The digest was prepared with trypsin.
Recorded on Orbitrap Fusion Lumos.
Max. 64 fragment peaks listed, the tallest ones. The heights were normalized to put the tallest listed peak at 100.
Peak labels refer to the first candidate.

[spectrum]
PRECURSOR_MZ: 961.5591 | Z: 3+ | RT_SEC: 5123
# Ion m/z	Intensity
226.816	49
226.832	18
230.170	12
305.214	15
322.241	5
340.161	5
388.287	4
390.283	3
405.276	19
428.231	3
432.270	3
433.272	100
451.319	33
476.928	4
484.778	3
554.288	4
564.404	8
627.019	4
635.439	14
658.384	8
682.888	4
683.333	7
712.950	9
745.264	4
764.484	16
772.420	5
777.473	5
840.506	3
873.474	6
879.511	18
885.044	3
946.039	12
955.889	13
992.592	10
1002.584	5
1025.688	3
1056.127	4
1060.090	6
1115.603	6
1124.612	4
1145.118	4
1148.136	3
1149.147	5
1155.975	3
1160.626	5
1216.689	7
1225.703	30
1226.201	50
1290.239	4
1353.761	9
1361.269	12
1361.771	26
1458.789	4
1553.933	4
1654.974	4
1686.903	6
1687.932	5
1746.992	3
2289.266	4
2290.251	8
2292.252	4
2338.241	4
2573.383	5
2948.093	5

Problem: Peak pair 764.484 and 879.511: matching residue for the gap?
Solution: The interval measures 115.027 and matches aspartate (D), residue mass 115.027.

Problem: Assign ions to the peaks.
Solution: cleaved tag (305.214), internal-PGAN (340.161), a1 (405.276), b1 (433.272), y1 (451.319), internal-PGANTL (554.288), y2 (564.404), y3 (635.439), b4 (658.384), y7 2+ (712.950), y4 (764.484), b5 (772.420), y8 2+ (777.473), b6 (873.474), y5 (879.511), b12 2+ (946.039), precursor-NH3 3+ (955.889), y6 (992.592), b13 2+ (1002.584), y13 2+ (1056.127), b14 2+ (1060.090), b8 (1115.603), b15 2+ (1124.612), b17 2+ (1216.689), y17 2+ (1225.703), y17 2+ isotope (1226.201), b11 (1458.789), y8 (1553.933), y9 (1654.974)

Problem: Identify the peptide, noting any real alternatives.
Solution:
1. [+304.2071]-QPGANTLELTEK[+304.2071]IDEALK[+304.2071], probability 99%

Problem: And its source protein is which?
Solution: Cation efflux system protein, AcrB/AcrD/AcrF family protein (Bd2226, Q6ML00), residues 259 to 276.

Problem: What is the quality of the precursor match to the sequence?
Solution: Theory gives m/z 961.5600; the error is then -1.0 ppm.